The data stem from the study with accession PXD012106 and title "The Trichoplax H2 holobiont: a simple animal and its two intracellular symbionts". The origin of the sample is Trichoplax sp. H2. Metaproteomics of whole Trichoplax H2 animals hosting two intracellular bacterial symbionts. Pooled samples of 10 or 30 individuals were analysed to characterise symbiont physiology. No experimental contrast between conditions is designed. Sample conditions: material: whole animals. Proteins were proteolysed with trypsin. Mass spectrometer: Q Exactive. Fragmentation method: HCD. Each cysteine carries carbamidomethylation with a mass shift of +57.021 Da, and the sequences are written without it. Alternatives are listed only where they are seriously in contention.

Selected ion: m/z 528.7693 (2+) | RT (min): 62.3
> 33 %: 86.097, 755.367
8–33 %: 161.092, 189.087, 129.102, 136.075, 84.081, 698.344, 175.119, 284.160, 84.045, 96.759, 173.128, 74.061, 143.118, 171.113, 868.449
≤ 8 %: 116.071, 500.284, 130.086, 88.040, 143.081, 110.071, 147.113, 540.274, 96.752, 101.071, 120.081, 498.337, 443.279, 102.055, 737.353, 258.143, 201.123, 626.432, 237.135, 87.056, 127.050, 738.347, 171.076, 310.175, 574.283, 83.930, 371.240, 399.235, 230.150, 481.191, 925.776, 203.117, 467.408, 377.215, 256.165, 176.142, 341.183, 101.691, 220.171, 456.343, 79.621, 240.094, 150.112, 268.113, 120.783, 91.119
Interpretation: TSIGGTYTTR - firm
Mods: none
Elemental formula: C44H73N13O17
Mass error: -0.7 ppm
Share of listed intensity explained: 67%
Backbone bonds with an ion: 6 of 9
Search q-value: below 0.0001
From protein: MAM domain-containing protein (TRIADDRAFT_64188, B3S5U0)
Stretches of unproven order: T1-S2, G5-T6
Peak assignments: 175.12 [y1], 377.22 [y3], 540.27 [y4], 698.34 [y6], 755.37 [y7], 868.45 [y8], 189.09 [b2], 737.35 [y7-H2O], 738.35 [y7-NH3], 171.08 [b2-H2O], 284.16 [b3-H2O], 341.18 [b4-H2O], 74.06 [a1], 161.09 [a2], 143.12 [internal IG-CO], 171.11 [internal IG], 173.13 [internal SI-CO], 201.12 [internal SI], 258.14 [internal SIG], 86.10 [imm. L/I], 136.08 [imm. Y]